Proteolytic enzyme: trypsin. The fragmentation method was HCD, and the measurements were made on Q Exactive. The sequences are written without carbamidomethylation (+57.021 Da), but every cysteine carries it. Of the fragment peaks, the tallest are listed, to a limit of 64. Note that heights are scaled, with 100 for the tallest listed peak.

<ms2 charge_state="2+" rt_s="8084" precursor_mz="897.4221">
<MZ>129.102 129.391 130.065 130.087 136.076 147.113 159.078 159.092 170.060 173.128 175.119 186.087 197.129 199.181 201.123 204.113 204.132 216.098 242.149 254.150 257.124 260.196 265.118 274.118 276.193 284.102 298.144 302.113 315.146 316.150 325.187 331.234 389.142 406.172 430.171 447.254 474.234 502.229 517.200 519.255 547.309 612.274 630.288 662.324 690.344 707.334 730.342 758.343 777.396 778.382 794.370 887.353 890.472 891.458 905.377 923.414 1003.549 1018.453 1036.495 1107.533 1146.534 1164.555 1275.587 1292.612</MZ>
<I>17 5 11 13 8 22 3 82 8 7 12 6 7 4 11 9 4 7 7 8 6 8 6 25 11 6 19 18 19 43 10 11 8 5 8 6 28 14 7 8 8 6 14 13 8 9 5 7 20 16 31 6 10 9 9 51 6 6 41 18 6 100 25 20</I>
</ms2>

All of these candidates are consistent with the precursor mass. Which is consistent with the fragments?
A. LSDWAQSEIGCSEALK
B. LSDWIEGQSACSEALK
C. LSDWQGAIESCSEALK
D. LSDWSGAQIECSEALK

LSDWQGAIESCSEALK, labeled C. Counting the matched b and y ions gives 9 for A, 10 for B, 16 for C and 9 for D.

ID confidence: 99%
Identified fragments: 147.11 is y(1) | 260.20 is y(2) | 331.23 is y(3) | 547.31 is y(5) | 707.33 is y(6) | 794.37 is y(7) | 923.41 is y(8) | 1036.50 is y(9) | 1107.53 is y(10) | 1164.56 is y(11) | 1292.61 is y(12) | 201.12 is b(2) | 316.15 is b(3) | 502.23 is b(4) | 630.29 is b(5) | 758.34 is b(7) | 129.10 is y(1)-H2O | 130.09 is y(1)-NH3 | 1146.53 is y(11)-H2O | 1275.59 is y(12)-NH3 | 612.27 is b(5)-H2O | 173.13 is a(2) | 474.23 is a(4) | 186.09 is QG internal | 242.15 is GAI internal | 257.12 is QGA internal | 274.12 is DW-CO internal | 302.11 is DW internal | 315.15 is WQ internal | 389.14 is SDW internal | 430.17 is DWQ internal | 517.20 is SDWQ internal | 159.09 is immonium W